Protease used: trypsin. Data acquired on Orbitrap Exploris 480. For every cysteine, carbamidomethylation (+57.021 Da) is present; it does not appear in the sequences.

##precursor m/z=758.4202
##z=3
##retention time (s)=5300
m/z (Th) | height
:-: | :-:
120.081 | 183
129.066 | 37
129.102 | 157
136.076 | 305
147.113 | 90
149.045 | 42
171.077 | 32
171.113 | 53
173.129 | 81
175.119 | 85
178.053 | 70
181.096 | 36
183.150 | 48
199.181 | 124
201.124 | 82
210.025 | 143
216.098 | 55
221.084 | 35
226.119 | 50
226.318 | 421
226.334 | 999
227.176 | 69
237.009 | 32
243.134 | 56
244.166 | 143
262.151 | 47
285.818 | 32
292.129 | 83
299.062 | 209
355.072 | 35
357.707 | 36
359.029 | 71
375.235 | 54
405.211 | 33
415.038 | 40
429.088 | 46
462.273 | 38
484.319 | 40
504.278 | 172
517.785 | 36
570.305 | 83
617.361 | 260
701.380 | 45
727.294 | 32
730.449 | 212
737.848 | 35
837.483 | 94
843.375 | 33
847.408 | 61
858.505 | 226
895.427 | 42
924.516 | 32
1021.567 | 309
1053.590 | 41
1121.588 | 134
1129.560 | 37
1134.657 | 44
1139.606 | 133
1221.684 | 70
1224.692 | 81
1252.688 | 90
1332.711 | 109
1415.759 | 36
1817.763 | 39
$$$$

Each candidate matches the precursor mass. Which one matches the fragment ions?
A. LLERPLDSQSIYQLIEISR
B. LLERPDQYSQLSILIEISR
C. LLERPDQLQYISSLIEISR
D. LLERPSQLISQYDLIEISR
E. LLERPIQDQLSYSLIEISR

Answer: A (LLERPLDSQSIYQLIEISR). Tally of matched b and y ions: 17 for A, 7 for B, 7 for C, 7 for D and 7 for E.

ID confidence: high, 99%
Fragment annotation:
* 136.076 = imm(Y)
* 173.129 = int SI-CO
* 175.119 = y1
* 199.181 = a2
* 201.124 = int SI
* 216.098 = int SQ
* 227.176 = b2
* 243.134 = int LE
* 262.151 = y2
* 292.129 = int YQ
* 375.235 = y3
* 405.211 = int IYQ
* 504.278 = y4
* 517.785 = b9-H2O²⁺
* 570.305 = b10²⁺
* 617.361 = y5
* 730.449 = y6
* 837.483 = b7
* 858.505 = y7
* 924.516 = b8
* 1021.567 = y8
* 1121.588 = b10-H2O
* 1134.657 = y9
* 1139.606 = b10
* 1221.684 = y10
* 1224.692 = a11
* 1252.688 = b11
* 1332.711 = y11-NH3
* 1415.759 = b12